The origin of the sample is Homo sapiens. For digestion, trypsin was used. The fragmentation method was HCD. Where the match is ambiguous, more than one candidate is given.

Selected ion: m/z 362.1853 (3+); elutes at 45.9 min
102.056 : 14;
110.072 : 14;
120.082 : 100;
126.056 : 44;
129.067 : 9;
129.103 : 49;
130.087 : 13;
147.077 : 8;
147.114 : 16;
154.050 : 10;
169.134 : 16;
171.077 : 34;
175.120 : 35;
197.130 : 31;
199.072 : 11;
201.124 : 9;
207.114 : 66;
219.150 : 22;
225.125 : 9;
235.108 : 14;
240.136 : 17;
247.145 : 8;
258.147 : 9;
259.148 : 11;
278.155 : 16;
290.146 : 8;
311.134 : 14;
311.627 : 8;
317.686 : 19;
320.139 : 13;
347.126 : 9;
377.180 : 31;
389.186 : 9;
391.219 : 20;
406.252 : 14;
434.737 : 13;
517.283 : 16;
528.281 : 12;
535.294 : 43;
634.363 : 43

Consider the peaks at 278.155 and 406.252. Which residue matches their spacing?
The separation is 128.097, consistent with lysine (K) at residue mass 128.095.

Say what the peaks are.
[(120.082, "immonium F"), (207.114, "int(SF-CO)"), (129.103, "y1-H2O"), (634.363, "y5"), (535.294, "y4"), (219.150, "int(FV-CO)"), (391.219, "y6++"), (317.686, "y5++"), (240.136, "int(EK-H2O)"), (278.155, "y2"), (147.114, "y1"), (517.283, "y4-H2O"), (102.056, "a1"), (406.252, "y3"), (235.108, "int(SF)"), (130.087, "y1-NH3"), (434.737, "y7++"), (199.072, "b2-H2O"), (259.148, "y4-H2O++"), (389.186, "int(EKM)"), (258.147, "int(EK)"), (247.145, "int(FV)")]

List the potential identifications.
ESSFVEKMK
Match probability: 99%
Other possibilities: none in contention

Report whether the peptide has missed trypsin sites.
Cleavage was missed after K7, for a total of 1.

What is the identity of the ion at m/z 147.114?
m/z 147.114: y1, the last residue (K), charge 1+.

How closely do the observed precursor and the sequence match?
m/z calculated: 362.1830. Resulting error: +6.5 ppm.

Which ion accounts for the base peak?
m/z 120.082 corresponds to immonium F, i.e. the immonium ion of phenylalanine.